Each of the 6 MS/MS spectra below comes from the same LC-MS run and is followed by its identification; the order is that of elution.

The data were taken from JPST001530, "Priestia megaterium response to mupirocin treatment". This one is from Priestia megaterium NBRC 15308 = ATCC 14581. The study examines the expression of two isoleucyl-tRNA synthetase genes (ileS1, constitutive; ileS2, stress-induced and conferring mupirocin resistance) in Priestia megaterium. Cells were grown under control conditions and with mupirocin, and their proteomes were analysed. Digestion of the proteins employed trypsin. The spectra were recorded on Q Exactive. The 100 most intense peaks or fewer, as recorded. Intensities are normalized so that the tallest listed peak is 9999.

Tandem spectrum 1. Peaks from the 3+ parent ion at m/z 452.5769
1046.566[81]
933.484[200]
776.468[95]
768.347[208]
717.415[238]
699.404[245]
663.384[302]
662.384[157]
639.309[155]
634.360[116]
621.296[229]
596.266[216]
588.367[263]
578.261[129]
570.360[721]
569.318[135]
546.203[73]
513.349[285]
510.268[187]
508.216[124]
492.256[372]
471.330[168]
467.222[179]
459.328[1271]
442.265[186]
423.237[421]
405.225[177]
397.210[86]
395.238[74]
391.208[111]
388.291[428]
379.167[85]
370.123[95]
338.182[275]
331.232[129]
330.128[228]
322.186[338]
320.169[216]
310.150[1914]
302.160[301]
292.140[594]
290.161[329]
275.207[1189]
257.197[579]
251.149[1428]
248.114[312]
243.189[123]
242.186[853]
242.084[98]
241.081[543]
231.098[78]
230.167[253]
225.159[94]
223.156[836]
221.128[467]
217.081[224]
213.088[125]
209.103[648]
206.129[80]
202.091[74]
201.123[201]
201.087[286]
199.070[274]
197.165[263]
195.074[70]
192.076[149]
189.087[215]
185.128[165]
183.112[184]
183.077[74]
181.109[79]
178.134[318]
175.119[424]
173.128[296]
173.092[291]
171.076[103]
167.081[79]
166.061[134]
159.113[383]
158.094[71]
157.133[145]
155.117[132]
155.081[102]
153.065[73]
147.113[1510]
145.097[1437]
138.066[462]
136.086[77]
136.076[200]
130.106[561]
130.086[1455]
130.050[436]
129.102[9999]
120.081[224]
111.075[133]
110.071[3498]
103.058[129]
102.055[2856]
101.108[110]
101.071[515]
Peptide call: TAHLSEEEALKK
Certainty: confident
Mods: none; Share of listed intensity explained: 69%; Precursor neutral mass: 1354.709 Da; Residues the ladder does not order: T1-A2
Ions assigned: [(101.108, "imm K"), (102.055, "imm E"), (103.058, "imm E M+1"), (110.071, "imm H"), (111.075, "imm H M+1"), (129.102, "y1-H2O"), (130.086, "y1-NH3"), (130.106, "y1-H2O M+1"), (145.097, "a2"), (147.113, "y1"), (155.081, "b2-H2O"), (173.092, "b2"), (230.167, "y4^2"), (257.197, "y2-H2O"), (275.207, "y2"), (292.140, "b3-H2O"), (310.150, "b3"), (320.169, "int(HLS-H2O)"), (322.186, "int(AHL)"), (330.128, "int(EEA)"), (338.182, "int(HLS)"), (388.291, "y3"), (395.238, "a4"), (405.225, "b4-H2O"), (423.237, "b4"), (442.265, "int(EALK)"), (459.328, "y4"), (467.222, "int(HLSE)"), (492.256, "b5-H2O"), (510.268, "b5"), (570.360, "y5-H2O"), (588.367, "y5"), (621.296, "b6-H2O"), (639.309, "b6"), (699.404, "y6-H2O"), (717.415, "y6"), (768.347, "b7"), (933.484, "y8"), (1046.566, "y9")]

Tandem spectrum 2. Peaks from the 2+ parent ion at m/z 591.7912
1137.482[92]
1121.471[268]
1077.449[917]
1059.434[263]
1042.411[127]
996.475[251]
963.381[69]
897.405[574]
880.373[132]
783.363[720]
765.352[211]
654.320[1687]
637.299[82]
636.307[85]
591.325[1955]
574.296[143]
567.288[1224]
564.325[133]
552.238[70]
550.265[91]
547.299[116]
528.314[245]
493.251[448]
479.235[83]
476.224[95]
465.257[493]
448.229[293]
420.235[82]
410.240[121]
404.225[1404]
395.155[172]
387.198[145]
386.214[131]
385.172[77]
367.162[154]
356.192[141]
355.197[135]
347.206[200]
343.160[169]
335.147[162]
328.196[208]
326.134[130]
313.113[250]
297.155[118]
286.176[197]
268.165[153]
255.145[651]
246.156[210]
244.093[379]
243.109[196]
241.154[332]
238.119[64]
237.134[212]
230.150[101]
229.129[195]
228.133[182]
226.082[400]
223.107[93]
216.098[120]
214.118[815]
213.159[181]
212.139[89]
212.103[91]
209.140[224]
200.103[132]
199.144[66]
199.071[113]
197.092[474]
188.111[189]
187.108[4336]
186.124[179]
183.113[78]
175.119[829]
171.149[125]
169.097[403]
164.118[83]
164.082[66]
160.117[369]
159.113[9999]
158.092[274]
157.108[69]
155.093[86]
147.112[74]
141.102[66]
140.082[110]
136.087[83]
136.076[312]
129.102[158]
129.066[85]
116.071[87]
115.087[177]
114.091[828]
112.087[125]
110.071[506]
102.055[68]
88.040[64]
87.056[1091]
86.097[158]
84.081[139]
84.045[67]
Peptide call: SVVNESYGTAR
Certainty: confident
Mods: none; Share of listed intensity explained: 67%; Precursor neutral mass: 1181.568 Da; Residues the ladder does not order: S1-V2
Ions assigned: [(84.045, "imm E-H2O"), (87.056, "imm N"), (102.055, "imm E"), (112.087, "imm R-NH3"), (136.076, "imm Y"), (157.108, "y1-H2O"), (158.092, "y1-NH3"), (159.113, "a2"), (160.117, "a2 M+1"), (169.097, "b2-H2O"), (171.149, "int(VV-CO)"), (175.119, "y1"), (186.124, "int(VN-CO)"), (187.108, "b2"), (188.111, "b2 M+1"), (199.144, "int(VV)"), (214.118, "int(VN)"), (216.098, "int(NE-CO)"), (226.082, "int(NE-H2O)"), (229.129, "y2-NH3"), (244.093, "int(NE)"), (246.156, "y2"), (268.165, "b3-H2O"), (286.176, "b3"), (343.160, "int(VNE)"), (347.206, "y3"), (386.214, "y4-H2O"), (387.198, "y4-NH3"), (404.225, "y4"), (550.265, "y5-NH3"), (567.288, "y5"), (636.307, "y6-H2O"), (637.299, "y6-NH3"), (654.320, "y6"), (765.352, "y7-H2O"), (783.363, "y7"), (880.373, "y8-NH3"), (897.405, "y8"), (996.475, "y9")]

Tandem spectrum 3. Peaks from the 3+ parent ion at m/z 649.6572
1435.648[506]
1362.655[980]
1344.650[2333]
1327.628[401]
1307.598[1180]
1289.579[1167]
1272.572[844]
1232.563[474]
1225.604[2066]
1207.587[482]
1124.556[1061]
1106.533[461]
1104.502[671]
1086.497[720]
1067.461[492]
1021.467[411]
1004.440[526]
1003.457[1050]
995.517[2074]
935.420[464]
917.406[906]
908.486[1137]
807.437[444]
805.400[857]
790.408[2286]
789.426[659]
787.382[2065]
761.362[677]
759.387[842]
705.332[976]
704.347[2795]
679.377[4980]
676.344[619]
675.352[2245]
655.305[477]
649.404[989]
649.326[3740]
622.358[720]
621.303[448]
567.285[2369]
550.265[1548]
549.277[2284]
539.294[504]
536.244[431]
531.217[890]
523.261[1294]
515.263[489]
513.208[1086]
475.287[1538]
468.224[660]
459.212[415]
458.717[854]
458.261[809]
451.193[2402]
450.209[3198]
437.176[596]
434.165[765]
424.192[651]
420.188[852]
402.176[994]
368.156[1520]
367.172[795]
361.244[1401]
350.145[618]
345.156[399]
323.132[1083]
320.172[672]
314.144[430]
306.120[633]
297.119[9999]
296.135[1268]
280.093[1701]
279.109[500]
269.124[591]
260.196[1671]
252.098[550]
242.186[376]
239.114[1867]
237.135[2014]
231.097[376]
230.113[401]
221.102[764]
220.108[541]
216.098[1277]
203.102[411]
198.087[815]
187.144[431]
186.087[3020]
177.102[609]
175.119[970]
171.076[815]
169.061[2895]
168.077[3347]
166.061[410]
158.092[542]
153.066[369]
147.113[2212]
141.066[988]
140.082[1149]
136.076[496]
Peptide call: QGQATVHTESTQGFNTLK
Certainty: confident
Mods: none; Share of listed intensity explained: 57%; Precursor neutral mass: 1945.950 Da; Residues the ladder does not order: Q1-G2, A4-V6
Ions assigned: [(147.113, "y1"), (158.092, "a2"), (168.077, "b2-H2O"), (169.061, "b2-NH3"), (186.087, "b2"), (198.087, "int(NT-H2O)"), (203.102, "int(TE-CO)"), (216.098, "int(NT)"), (221.102, "int(HT-H2O)"), (230.113, "int(TQ)"), (231.097, "int(TE)"), (237.135, "int(VH)"), (239.114, "int(HT)"), (242.186, "y2-H2O"), (260.196, "y2"), (296.135, "b3-H2O"), (297.119, "b3-NH3"), (314.144, "b3"), (361.244, "y3"), (367.172, "b4-H2O"), (368.156, "b4-NH3"), (420.188, "int(GFNT)"), (458.261, "y4-NH3"), (468.224, "b5-H2O"), (475.287, "y4"), (567.285, "b6-H2O"), (622.358, "y5"), (679.377, "y6"), (704.347, "b7-H2O"), (705.332, "b7-NH3"), (789.426, "y7-H2O"), (790.408, "y7-NH3"), (805.400, "b8-H2O"), (807.437, "y7"), (908.486, "y8"), (935.420, "b9-NH3"), (995.517, "y9"), (1021.467, "b10-H2O"), (1124.556, "y10"), (1207.587, "y11-H2O"), (1225.604, "y11"), (1307.598, "b13-H2O"), (1344.650, "y12-H2O"), (1362.655, "y12")]

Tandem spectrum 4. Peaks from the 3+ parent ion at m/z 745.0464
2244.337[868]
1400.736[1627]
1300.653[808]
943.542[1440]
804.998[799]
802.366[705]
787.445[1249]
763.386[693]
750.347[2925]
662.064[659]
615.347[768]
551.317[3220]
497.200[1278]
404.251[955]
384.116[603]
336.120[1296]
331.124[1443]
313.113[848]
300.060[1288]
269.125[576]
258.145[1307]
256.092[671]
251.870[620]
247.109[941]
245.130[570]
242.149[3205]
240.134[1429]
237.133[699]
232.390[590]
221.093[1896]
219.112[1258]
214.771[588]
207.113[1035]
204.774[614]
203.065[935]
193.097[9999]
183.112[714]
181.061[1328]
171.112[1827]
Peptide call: GYDSAGIAVVNNEGVHVFKEK
Certainty: probable
Mods: none; Share of listed intensity explained: 56%; Precursor neutral mass: 2232.117 Da; Residues the ladder does not order: G1-Y2, S4-V10, N11-E13, G14-V15, H16-V17, K19-K21
Ions assigned: [(171.112, "int(GI)"), (193.097, "a2"), (203.065, "int(DS)"), (221.093, "b2"), (237.133, "int(VH)"), (242.149, "int(AGI)"), (258.145, "y2-H2O"), (331.124, "int(DSAG)"), (336.120, "b3"), (404.251, "y3"), (551.317, "y4"), (787.445, "y6"), (943.542, "y8"), (1300.653, "y11")]

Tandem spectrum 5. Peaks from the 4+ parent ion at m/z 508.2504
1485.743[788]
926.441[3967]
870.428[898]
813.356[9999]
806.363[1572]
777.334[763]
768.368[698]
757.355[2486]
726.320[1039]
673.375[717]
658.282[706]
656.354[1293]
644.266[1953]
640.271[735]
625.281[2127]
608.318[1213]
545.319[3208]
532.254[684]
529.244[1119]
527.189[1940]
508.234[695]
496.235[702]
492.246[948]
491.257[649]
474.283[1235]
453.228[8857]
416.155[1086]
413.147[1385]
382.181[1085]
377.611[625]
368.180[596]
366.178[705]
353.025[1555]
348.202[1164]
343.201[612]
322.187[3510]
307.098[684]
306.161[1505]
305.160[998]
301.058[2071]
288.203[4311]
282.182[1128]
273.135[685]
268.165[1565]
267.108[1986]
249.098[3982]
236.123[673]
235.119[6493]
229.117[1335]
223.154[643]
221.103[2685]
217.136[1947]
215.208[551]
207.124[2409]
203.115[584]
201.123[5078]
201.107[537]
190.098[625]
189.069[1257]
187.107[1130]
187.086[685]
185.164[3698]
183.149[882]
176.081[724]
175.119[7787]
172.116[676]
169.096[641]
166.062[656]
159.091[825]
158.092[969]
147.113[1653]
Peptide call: IVEHYDIPHISTGDMFR
Certainty: confident
Mods: none; Share of listed intensity explained: 40%; Precursor neutral mass: 2028.972 Da; Residues the ladder does not order: I1-D6, G13-D14
Ions assigned: [(158.092, "y1-NH3"), (175.119, "y1"), (185.164, "a2"), (305.160, "y2-NH3"), (322.187, "y2"), (348.202, "int(IPH)"), (366.178, "int(VEH)"), (416.155, "int(HYD)"), (453.228, "y3"), (529.244, "int(VEHY)"), (532.254, "y9^2"), (625.281, "y5"), (726.320, "y6"), (757.355, "b6"), (813.356, "y7"), (870.428, "b7"), (926.441, "y8")]

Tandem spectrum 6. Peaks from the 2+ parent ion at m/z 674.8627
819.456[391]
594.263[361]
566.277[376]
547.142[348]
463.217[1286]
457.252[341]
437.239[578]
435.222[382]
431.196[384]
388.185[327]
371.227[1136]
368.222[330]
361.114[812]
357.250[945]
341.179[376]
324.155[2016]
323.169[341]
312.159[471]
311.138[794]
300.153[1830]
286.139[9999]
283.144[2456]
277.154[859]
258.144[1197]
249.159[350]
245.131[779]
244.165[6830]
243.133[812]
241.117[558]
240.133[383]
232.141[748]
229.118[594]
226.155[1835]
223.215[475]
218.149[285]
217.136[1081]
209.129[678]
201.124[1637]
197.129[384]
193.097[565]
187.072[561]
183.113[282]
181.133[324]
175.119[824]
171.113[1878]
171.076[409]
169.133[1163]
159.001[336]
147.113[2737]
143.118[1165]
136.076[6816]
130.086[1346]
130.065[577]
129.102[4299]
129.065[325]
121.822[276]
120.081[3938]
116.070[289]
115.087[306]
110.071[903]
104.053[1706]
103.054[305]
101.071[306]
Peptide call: IGDLMGELYIPK
Certainty: confident
Mods: none; Share of listed intensity explained: 66%; Precursor neutral mass: 1347.711 Da; Residues the ladder does not order: I1-G2, L4-M5, G6-Y9
Ions assigned: [(104.053, "imm M"), (129.102, "y1-H2O"), (130.086, "y1-NH3"), (136.076, "imm Y"), (143.118, "a2"), (147.113, "y1"), (171.113, "b2"), (187.072, "int(GE)"), (201.124, "int(DL-CO)"), (217.136, "int(LM-CO)"), (226.155, "y2-H2O"), (229.118, "int(DL)"), (243.133, "int(EL)"), (244.165, "y2"), (245.131, "int(LM)"), (249.159, "int(LY-CO)"), (258.144, "a3"), (277.154, "int(LY)"), (286.139, "b3"), (300.153, "int(GEL)"), (357.250, "y3"), (431.196, "int(LMGE)"), (463.217, "int(GELY)"), (819.456, "y7")]